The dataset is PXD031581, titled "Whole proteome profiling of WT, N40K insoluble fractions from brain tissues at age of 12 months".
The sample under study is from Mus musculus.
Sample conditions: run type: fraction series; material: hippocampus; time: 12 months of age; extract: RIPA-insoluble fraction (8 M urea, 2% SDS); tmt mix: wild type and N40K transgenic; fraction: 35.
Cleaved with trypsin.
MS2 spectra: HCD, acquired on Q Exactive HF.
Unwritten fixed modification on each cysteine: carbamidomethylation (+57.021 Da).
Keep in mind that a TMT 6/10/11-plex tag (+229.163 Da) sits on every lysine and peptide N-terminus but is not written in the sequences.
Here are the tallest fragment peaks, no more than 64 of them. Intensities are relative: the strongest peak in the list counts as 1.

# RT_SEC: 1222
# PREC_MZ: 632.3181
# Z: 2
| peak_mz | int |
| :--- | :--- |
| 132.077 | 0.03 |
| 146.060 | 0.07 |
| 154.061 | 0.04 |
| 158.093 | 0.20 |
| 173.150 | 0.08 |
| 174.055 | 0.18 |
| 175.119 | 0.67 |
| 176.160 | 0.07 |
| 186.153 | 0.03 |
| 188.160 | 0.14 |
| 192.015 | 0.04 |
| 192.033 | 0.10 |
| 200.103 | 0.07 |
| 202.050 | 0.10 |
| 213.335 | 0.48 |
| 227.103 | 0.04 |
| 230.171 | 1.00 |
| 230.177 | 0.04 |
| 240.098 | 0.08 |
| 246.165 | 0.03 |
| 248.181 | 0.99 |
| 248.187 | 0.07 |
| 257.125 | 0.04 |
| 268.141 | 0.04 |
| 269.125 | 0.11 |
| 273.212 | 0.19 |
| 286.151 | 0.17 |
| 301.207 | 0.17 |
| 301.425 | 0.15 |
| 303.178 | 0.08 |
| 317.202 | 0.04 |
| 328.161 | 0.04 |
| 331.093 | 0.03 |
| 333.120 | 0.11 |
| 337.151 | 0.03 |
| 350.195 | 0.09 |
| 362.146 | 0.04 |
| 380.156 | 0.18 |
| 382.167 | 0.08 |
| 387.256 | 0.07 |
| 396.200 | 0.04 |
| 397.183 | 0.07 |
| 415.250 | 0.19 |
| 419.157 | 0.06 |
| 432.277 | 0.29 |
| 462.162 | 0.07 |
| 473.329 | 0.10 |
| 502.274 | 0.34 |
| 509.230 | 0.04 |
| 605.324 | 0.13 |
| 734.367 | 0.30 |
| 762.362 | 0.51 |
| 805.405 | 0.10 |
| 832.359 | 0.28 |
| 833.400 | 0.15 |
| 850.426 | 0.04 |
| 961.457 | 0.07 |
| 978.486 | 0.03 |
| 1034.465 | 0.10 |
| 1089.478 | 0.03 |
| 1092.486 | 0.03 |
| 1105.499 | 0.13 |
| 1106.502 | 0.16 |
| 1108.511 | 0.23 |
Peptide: ANW[Dioxidation]EAQQR
Estimated probability: 0.90
Mods: dioxidation on W3 | Chemical formula: C50[13C]4H83N16[15N]O18 | Share of listed intensity explained: 49% | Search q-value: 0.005 | Protein's organism: Mus musculus | Residues whose order the peaks leave open: W3-E4
Peak identities:
- y_1-NH3, 158.093
- y_1, 175.119
- tag ion, 230.171
- a_1, 273.212
- y_2-NH3, 286.151
- b_1, 301.207
- y_2, 303.178
- internal AQQ, 328.161
- a_2, 387.256
- b_2, 415.250
- internal W[Dioxidation]EA, 419.157
- internal NW[Dioxidation]E, 462.162
- y_4, 502.274
- a_3, 605.324
- a_4, 734.367
- b_4, 762.362
- a_5, 805.405
- y_6-NH3, 832.359
- b_5, 833.400
- b_6, 961.457